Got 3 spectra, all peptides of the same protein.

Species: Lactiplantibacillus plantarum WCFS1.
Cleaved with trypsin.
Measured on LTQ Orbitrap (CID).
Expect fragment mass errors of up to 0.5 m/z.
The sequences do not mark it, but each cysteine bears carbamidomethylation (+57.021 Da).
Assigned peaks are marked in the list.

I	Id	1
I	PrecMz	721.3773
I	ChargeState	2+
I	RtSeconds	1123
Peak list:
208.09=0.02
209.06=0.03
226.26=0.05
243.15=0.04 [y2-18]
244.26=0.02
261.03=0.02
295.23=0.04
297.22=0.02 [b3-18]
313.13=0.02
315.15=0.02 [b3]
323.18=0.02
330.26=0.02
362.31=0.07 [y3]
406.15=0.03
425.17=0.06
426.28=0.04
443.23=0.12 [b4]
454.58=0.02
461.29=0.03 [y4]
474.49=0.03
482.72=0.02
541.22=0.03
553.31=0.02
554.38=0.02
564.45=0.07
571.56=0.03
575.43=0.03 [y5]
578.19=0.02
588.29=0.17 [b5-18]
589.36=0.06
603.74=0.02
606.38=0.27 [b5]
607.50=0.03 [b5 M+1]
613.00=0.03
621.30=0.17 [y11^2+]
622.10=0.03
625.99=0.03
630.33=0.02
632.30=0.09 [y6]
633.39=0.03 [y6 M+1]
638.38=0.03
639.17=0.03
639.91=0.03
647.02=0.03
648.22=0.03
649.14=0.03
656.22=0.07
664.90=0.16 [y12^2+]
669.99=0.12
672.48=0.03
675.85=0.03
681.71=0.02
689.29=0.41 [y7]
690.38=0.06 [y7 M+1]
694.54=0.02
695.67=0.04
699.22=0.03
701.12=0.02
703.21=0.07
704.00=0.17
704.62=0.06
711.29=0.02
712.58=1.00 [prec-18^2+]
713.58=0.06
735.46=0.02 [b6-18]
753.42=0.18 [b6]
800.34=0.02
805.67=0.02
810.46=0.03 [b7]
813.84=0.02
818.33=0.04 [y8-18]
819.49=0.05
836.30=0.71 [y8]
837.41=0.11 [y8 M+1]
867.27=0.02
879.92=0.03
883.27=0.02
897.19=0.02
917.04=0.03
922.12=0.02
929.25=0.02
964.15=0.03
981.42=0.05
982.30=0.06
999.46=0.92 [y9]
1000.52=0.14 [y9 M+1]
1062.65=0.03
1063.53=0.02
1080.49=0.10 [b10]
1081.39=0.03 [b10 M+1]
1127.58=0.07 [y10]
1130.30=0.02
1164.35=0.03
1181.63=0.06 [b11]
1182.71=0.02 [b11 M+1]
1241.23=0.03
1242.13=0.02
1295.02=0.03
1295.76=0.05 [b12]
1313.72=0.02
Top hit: LSNKYFGGNVTNK
Estimated confidence: very high, 99%
Not ruled out: none

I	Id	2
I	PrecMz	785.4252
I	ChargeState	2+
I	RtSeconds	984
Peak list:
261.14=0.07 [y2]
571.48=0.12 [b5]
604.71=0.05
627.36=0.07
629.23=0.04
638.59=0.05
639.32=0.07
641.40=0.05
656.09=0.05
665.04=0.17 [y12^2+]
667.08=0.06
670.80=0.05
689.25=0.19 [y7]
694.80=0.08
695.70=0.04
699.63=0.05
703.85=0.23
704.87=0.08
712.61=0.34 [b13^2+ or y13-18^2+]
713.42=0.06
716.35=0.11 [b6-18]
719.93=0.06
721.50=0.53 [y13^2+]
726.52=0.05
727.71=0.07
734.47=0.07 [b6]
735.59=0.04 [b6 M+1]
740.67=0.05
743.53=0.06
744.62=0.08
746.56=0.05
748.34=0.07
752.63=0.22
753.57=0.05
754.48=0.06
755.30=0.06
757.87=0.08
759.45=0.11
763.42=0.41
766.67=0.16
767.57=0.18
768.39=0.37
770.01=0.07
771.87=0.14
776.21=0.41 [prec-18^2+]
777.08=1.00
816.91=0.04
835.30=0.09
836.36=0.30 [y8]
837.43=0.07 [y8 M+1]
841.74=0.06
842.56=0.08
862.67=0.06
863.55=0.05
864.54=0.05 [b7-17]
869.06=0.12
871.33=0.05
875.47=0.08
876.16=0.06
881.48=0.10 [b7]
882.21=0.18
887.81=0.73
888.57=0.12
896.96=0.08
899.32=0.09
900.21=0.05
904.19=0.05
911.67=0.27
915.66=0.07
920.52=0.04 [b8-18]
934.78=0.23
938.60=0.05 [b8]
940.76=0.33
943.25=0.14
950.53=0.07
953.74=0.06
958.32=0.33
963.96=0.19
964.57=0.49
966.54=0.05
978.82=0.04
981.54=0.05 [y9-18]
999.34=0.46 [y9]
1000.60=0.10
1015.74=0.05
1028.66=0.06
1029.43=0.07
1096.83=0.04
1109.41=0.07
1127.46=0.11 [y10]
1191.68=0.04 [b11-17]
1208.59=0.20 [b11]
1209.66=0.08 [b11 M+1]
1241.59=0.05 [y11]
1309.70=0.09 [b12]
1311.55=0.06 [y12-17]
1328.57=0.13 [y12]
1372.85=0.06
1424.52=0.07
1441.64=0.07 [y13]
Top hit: KLSNKYFGGNVTNK
Estimated confidence: very high, 99%
Not ruled out: none

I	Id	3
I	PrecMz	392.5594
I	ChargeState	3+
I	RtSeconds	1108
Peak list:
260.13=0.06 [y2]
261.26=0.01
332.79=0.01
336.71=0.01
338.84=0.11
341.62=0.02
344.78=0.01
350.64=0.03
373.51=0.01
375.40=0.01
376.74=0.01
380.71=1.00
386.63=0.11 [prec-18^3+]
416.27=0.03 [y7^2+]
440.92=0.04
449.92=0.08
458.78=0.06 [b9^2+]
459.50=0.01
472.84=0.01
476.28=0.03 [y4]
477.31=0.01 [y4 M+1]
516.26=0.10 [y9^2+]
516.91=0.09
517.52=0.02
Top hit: GSSINKITDIK
Estimated confidence: very high, 99%
Not ruled out: none

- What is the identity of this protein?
  Cystathionine ABC transporter, substrate binding protein (lp_3214, F9UTB8).

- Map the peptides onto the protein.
  GSSINKITDIK (141-151), KLSNKYFGGNVTNK (258-271), LSNKYFGGNVTNK (259-271).

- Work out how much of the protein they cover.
  9% coverage, from 25 of 271 residues.